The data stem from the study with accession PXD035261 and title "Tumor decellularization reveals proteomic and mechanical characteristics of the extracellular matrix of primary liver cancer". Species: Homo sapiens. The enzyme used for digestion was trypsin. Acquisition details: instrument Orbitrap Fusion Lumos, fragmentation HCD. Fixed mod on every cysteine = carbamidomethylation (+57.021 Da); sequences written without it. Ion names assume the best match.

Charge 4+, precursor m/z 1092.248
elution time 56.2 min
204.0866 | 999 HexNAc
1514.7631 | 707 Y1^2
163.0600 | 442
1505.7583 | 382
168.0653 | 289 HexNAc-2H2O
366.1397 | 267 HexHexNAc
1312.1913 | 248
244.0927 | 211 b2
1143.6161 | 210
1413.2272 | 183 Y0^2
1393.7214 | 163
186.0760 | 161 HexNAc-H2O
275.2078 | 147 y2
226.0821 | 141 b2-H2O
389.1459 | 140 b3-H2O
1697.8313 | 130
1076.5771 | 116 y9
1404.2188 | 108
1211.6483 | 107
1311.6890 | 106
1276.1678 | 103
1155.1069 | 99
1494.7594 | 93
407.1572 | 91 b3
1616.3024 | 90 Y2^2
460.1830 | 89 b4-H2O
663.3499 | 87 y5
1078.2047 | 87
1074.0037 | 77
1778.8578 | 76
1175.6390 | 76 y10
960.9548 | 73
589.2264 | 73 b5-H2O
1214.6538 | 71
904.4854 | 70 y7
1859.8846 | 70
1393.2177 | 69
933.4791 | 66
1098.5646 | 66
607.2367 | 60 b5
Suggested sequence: ENYAELLEDAFLKN(+1540.53)VTAQICIDKK (90%)
Modifications: an N-glycan of composition HexNAc2Hex7 on N14; Molecular formula: C183H297N33O86S; Calculated monoisotopic mass: 4364.9602 Da; Species: Homo sapiens; Precursor neutral mass: 4364.963 Da